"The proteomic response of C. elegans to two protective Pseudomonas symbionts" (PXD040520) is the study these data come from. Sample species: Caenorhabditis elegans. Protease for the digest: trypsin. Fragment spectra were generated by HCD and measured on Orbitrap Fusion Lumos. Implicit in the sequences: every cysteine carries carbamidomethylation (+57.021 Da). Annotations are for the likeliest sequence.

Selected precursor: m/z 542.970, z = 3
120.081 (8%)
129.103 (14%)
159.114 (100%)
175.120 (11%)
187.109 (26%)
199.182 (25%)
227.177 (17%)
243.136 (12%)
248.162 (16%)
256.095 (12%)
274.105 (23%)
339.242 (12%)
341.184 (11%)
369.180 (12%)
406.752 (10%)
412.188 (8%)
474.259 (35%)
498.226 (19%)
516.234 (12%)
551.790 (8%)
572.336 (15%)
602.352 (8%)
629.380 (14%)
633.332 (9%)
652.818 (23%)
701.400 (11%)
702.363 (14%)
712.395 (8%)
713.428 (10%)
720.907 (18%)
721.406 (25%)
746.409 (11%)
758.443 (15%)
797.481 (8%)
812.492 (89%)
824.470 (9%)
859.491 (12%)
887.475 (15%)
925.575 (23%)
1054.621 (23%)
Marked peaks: 248.162 -> y2, 474.259 -> y4, 602.352 -> y5, 812.492 -> y7, 406.752 -> y7++, 925.575 -> y8, 1054.621 -> y9, 720.907 -> y13++, 187.109 -> b2, 129.103 -> y1-H2O, 712.395 -> y13-NH3++, 159.114 -> a2, 243.136 -> int IE, 256.095 -> int DGT-H2O, 274.105 -> int DGT, 339.242 -> int PLK, 721.406 -> y13++ iso1
Peptide call: SVDGTIELPLKPETK
Probability: 0.99
Formula: C72H123N17O25 | Source protein: Probable manganese-transporting ATPase catp-8 (catp-8, P90747) | Protein positions: 739-753 | Observed mass: 1625.888 Da | Order not fixed by the main ion series: S1-V2, D3-I6, P9-L10, P12-E13, T14-K15